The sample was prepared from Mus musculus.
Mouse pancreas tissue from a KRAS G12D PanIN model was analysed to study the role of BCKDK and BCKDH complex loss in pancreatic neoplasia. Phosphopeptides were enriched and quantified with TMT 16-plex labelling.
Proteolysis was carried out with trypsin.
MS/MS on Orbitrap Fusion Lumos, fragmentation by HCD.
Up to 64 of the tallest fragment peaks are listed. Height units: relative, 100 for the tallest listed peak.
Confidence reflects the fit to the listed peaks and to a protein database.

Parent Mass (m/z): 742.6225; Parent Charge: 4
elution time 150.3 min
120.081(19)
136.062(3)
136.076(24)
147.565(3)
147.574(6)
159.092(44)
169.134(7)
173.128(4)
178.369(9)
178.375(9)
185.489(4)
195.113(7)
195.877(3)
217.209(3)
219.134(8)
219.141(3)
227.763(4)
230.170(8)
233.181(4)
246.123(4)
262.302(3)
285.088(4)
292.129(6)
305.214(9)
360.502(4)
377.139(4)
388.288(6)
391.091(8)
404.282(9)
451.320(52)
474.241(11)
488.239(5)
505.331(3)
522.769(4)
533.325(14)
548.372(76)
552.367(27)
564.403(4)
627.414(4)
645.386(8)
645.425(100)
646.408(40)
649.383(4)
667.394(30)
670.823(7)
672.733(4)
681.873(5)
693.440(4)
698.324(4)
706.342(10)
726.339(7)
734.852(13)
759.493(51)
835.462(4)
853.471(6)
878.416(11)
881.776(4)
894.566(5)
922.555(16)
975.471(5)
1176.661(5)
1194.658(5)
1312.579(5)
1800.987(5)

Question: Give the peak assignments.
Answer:
y1 +K[TMTpro] 451.320
y2 +T 552.367
y3 +D 667.394
y4 +W 853.471
b1 +[TMTpro]-V 404.282
b2 +E 533.325
b3 +I 646.408
b4 +L 759.493
b5 +Y 922.555
b8 +QGS 1194.658
y3-H2O 649.383
y4-H2O 835.462
y8-H2O 1312.579
b8-H2O 1176.661
a2 505.331
a5 894.566
internal YQ 292.129
internal C[Carbamidomethyl]DD 391.091
immonium Y 136.076
immonium W 159.092
whole tag 305.214

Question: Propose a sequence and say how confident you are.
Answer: [TMTpro]-VEILYQGSWGTVC[Carbamidomethyl]DDSWDTK[TMTpro] (confidence 0.99)